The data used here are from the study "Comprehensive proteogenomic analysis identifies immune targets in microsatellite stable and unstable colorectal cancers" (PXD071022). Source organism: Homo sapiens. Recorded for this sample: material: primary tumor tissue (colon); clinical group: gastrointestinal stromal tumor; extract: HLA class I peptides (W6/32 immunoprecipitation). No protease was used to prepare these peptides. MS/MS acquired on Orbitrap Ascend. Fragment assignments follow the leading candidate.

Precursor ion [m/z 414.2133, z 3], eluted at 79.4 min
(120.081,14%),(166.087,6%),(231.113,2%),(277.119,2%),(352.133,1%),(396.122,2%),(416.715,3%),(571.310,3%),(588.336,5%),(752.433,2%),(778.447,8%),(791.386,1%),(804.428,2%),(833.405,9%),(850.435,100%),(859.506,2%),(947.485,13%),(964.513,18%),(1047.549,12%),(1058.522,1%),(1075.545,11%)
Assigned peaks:
166.09	y1
588.34	b4
850.44	b6
947.49	b7
1075.55	b8
277.12	y2-17
791.39	y6-18
571.31	b4-17
833.41	b6-17
416.72	b6-18^2+
1058.52	b8-17
1047.55	a8
120.08	imm. F
Matches:
- RQFRFDPQF (confident)
Elemental formula: C58H81N17O14 | Share of listed intensity explained: 83% | Protein: HLA class II histocompatibility antigen, DQ alpha 1 chain (HLA-DQA1, P01909) | Measured neutral mass: 1239.618 Da | Stretches of unproven order: R1-R4, F5-D6